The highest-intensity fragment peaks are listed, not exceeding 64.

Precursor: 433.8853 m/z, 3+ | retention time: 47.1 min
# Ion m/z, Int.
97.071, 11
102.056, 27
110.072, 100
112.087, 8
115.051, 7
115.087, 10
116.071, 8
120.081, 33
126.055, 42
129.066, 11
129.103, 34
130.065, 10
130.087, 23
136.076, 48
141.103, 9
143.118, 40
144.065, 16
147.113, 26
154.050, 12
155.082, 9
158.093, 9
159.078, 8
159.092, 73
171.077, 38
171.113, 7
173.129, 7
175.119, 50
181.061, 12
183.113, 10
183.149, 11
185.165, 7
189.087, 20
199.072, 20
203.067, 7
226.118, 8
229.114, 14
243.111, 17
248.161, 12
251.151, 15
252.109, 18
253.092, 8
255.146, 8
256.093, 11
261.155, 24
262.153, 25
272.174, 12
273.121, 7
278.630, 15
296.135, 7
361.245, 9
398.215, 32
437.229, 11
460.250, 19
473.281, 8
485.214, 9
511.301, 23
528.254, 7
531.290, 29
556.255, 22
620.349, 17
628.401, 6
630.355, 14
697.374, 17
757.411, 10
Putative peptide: ESDTGLWLHNK (99%)
Calculated monoisotopic mass: 1298.6255 Da
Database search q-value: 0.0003
Annotated peaks:
ion	m/z
a1	102.056
H immonium	110.072
y1-18	129.103
y1-17	130.087
y1	147.113
W immonium	159.092
a2	189.087
b2-18	199.072
y2	261.155
y3	398.215
int WLH	437.229
y4	511.301
y5	697.374

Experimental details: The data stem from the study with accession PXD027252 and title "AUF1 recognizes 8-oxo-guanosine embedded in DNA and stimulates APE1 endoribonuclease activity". The sample comes from Homo sapiens. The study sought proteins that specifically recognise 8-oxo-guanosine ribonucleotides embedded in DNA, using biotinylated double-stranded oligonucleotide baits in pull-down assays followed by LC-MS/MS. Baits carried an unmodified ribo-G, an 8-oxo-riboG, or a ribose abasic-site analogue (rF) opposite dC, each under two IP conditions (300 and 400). Conditions of this sample: treatment: bait: dsDNA with 8-oxo-riboG. Digestion enzyme: trypsin. Instrument = Q Exactive; fragmentation = HCD.